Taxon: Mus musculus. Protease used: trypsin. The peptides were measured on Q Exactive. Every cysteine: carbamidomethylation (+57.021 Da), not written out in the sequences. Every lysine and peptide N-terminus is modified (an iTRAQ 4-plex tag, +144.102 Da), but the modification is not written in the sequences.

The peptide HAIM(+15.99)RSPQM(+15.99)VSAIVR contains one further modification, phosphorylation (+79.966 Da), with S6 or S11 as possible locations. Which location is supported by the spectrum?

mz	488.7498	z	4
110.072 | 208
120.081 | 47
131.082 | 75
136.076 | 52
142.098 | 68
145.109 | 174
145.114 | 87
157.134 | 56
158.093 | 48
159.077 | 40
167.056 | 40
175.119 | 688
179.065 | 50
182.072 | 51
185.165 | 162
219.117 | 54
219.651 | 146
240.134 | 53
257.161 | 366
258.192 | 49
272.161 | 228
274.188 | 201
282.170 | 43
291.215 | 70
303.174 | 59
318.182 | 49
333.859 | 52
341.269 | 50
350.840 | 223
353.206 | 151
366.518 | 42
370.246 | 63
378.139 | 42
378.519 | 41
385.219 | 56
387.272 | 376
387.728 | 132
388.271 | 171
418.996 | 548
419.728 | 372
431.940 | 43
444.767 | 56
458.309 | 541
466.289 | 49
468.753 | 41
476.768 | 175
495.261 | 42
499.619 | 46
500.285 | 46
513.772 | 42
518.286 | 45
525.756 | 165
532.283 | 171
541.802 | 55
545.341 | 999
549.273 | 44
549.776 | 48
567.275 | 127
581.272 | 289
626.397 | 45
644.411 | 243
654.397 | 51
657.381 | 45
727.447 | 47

The answer is S6, corresponding to HAIM(+15.99)RS(+79.97)PQM(+15.99)VSAIVR. y5 at 545.341, b8^2+ at 581.272 and y6 at 644.411: consistent with S6, not with S11.

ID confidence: confident
Peak identities:
m/z 175.119: y1
m/z 274.188: y2
m/z 387.272: y3
m/z 458.309: y4
m/z 545.341: y5
m/z 644.411: y6
m/z 282.170: b1
m/z 353.206: b2
m/z 466.289: b3
m/z 385.219: b5^2+
m/z 581.272: b8^2+
m/z 158.093: y1-NH3
m/z 257.161: y2-NH3
m/z 370.246: y3-NH3
m/z 626.397: y6-H2O
m/z 727.447: y7-CH4SO
m/z 419.728: b6-H3PO4^2+
m/z 532.283: b8-H3PO4^2+
m/z 131.082: int SA-CO
m/z 159.077: int SA
m/z 272.161: int SAI
m/z 110.072: Imm-H
m/z 145.109: cleaved tag